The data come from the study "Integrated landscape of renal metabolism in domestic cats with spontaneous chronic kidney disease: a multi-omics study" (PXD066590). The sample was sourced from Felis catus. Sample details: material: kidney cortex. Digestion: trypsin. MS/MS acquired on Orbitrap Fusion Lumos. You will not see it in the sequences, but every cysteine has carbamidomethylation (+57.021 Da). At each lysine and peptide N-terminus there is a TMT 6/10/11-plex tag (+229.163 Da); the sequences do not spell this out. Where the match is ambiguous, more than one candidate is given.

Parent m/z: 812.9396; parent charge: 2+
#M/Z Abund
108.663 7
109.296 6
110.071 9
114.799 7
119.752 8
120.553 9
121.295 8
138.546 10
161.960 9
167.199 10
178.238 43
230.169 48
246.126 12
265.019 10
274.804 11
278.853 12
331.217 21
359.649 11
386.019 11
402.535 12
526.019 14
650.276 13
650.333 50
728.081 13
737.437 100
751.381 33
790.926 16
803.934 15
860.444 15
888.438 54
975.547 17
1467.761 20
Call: TFGDTHPYTK
Confidence in the match: 90%
Lower-ranked matches: none close
PTMs: only the fixed ones
Monoisotopic mass: 1623.8663 Da
Mass error: -1.0 ppm
Bonds covered: 4 of 9
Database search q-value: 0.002
From protein: Leukotriene A(4) hydrolase (LTA4H, A0ABI7XWI5)
Organism: Felis catus
Measured neutral mass: 1623.865 Da
Stretches of unproven order: F2-D4, P7-K10
Fragment ions:
737.437  y4
975.547  y6
331.217  b1
650.333  b4
751.381  b5
888.438  b6
860.444  a6
803.934  precursor-H2O++
110.071  imm H
230.169  whole tag